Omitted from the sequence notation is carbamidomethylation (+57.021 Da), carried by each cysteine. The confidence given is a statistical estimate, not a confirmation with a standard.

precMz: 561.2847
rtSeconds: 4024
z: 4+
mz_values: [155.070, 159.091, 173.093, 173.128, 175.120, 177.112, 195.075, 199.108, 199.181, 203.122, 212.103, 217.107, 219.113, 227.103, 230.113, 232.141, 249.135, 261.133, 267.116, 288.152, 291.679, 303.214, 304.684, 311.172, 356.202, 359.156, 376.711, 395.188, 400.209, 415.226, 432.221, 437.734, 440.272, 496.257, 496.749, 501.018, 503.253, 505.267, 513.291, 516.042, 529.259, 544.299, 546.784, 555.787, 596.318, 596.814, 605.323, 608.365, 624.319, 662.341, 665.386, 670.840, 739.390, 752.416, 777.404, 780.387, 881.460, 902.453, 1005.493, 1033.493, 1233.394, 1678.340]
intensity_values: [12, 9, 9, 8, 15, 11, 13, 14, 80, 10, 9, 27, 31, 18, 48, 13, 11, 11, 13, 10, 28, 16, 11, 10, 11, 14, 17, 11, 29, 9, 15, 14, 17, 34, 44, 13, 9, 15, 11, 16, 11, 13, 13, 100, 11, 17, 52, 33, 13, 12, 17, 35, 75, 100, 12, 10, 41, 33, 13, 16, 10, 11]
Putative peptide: GWRLPEYMVTQESGPAHRK
Confidence: very strong, 99%
Chemical formula: C99H152N30O28S; Error: -0.7 ppm; Intensity explained: 61%; Bonds covered: 13 of 18; Taxon: Rattus norvegicus; Order taken from the database: G1-R3, P5-E6, P15-A16, R18-K19
Ions assigned:
159.091: W immonium
199.108: int. PE-CO
212.103: int. TQ-H2O
227.103: int. PE
230.113: int. TQ
303.214: y2
304.684: y5^2
359.156: int. TQE
376.711: y7^2
400.209: b3
440.272: y3
496.749: y9-NH3^2
503.253: int. LPEY
505.267: y9^2
513.291: b4
546.784: y10-H2O^2
555.787: y10^2
596.318: y11-H2O^2
596.814: y11-NH3^2
605.323: y11^2
608.365: y5
665.386: y6
670.840: y12^2
739.390: b6
752.416: y7
881.460: y8
902.453: b7
1005.493: a8
1033.493: b8

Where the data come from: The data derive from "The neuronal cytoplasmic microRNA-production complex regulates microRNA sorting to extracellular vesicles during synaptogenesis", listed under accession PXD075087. Biological source: Rattus norvegicus. Proteomics of TRBP immunoprecipitates from rat primary neurons at 7 days in vitro, to find TRBP-interacting RNA-binding proteins. The study links TRBP to microRNA sorting into extracellular vesicles. Only TRBP immunoprecipitation runs are shown here. Recorded for this sample: material: primary embryonic neurons; time: 7 days in vitro; treatment: TRBP antibody immunoprecipitation. The digestion used trypsin. The mass spectrometer used for acquisition was Q Exactive Plus.